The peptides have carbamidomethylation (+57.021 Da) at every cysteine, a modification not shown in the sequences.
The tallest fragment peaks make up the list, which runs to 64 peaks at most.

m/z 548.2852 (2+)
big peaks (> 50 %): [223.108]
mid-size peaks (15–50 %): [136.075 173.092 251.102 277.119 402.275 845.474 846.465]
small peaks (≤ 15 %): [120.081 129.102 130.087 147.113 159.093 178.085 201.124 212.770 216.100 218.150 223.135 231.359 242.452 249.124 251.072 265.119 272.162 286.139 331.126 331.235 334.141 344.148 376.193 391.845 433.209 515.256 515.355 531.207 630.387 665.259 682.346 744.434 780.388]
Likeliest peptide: SYTNDIALAK
Certainty: 99%
Modifications: none
Calculated monoisotopic mass: 1094.5608 Da
Error: -4.5 ppm
Explained intensity: 62%
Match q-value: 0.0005
Cleavage: one end was not made by the enzyme
Order taken from the database: S1-Y2
Labelled peaks: y1-H2O at 129.102 | y1-NH3 at 130.087 | imm. Y at 136.075 | y1 at 147.113 | y2-NH3 at 201.124 | int. TN at 216.100 | y2 at 218.150 | a2 at 223.108 | b2 at 251.102 | int. YT at 265.119 | int. TND at 331.126 | y3 at 331.235 | b3-H2O at 334.141 | y4 at 402.275 | y5 at 515.355 | y6 at 630.387 | y7 at 744.434 | y8 at 845.474

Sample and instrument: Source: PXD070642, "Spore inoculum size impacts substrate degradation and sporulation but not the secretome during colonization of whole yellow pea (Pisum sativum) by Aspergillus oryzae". Species listed for the study: Lathyrus oleraceus and Aspergillus oryzae RIB40. The sample: material: aqueous extract of colonized pea; time: 7 days; medium: whole yellow pea (solid-state fermentation). Enzyme used for proteolysis: trypsin. Instrument used: Orbitrap Exploris 480.